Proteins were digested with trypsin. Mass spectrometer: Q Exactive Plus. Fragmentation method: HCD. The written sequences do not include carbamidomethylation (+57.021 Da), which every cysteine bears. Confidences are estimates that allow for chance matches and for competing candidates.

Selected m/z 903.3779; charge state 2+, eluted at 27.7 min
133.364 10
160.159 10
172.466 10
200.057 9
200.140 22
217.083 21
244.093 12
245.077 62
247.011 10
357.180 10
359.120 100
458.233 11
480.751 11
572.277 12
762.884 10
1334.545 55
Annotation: y4+ 458.233; y5+ 572.277; y12+ 1334.545; b2+ 245.077; b3+ 359.120; a2+ 217.083; internal-EN 244.093; internal-ENI 357.180
Hits:
  DENISSENSEENTSDK[Label:13C(6)15N(2)] (very likely, 90%)
PTMs: a heavy SILAC label on K16
Chemical formula: C62[13C]6H108N18[15N]2O37
Monoisotopic mass: 1804.7326 Da
Backbone bonds with an ion: 5 of 15
Precursor neutral mass: 1804.741 Da